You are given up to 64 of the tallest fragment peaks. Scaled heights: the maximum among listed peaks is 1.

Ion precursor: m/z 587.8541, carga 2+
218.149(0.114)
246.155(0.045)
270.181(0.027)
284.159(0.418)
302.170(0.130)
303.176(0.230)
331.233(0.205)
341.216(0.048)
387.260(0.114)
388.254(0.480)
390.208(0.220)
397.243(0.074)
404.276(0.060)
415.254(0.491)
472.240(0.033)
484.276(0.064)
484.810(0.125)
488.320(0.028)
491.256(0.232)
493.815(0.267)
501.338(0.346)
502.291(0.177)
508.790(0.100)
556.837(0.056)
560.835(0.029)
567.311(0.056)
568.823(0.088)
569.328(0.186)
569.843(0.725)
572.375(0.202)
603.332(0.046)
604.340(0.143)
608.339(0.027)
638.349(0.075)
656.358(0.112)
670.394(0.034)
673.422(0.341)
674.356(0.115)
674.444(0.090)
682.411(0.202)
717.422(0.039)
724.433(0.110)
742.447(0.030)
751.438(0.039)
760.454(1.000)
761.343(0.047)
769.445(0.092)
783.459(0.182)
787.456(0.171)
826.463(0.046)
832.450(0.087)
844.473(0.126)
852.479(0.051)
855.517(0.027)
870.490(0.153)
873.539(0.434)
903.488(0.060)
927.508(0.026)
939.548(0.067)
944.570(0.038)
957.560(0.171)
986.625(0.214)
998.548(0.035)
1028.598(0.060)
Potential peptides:
1) STLLSTAIGLAK - 99%
Modified residues: none
Intensity explained: 62%
Bond coverage: 10 of 11
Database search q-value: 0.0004
Explained peaks: 218.149 (y2), 284.159 (b3-H2O), 302.170 (b3), 331.233 (y3), 387.260 (a4), 388.254 (y4), 397.243 (b4-H2O), 415.254 (b4), 484.276 (b5-H2O), 484.810 (y10-H2O^2), 493.815 (y10^2), 501.338 (y5), 502.291 (b5), 572.375 (y6), 603.332 (b6), 656.358 (b7-H2O), 673.422 (y7), 742.447 (y8-H2O), 760.454 (y8), 769.445 (b8-H2O), 787.456 (b8), 826.463 (b9-H2O), 844.473 (b9), 873.539 (y9), 939.548 (b10-H2O), 957.560 (b10), 986.625 (y10), 1028.598 (b11)

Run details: Digest: trypsin. Fragment spectra were generated by CID and measured on LTQ Orbitrap Velos.